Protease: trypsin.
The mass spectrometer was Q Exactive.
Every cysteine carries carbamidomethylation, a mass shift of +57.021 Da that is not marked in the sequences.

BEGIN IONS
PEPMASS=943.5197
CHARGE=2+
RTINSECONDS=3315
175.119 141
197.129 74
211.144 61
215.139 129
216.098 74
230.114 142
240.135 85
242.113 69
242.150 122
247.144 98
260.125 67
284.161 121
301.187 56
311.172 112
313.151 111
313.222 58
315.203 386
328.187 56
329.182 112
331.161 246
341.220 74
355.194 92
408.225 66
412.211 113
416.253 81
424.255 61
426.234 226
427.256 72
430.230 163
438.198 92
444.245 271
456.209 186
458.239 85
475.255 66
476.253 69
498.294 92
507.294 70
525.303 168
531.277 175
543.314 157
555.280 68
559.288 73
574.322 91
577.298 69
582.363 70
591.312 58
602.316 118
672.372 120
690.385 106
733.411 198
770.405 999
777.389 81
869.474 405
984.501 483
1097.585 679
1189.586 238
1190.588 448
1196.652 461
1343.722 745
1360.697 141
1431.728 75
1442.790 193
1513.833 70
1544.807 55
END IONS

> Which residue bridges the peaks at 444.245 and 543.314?
A gap of 99.069 fits valine (V), residue mass 99.068.

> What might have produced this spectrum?
LTSAAVFVIDVPAASEPAK - almost certain, 99%

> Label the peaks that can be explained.
mz,ion
315.20,y3
531.28,y5
602.32,y6
770.41,y8
869.47,y9
984.50,y10
1097.59,y11
1196.65,y12
1343.72,y13
1513.83,y15
215.14,b2
444.25,b5
543.31,b6
690.39,b7
1442.79,b15
197.13,b2-H2O
284.16,b3-H2O
355.19,b4-H2O
426.23,b5-H2O
525.30,b6-H2O
416.25,a5
230.11,int SAA
240.14,int PAA
242.11,int TSA-H2O
242.15,int AAV
247.14,int VF
260.13,int TSA
328.19,int VID
329.18,int SAAV
331.16,int TSAA
427.26,int VIDV
456.21,int PAASE
475.26,int FVID

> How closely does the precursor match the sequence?
Error in ppm: +2.7 (calculated m/z 943.5171).

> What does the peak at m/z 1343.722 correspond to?
m/z: 1343.722 | Ion: y13 | Description: the last 13 residues (FVIDVPAASEPAK), charge 1+

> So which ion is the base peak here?
m/z 770.405: y8, the last 8 residues (PAASEPAK), charge 1+.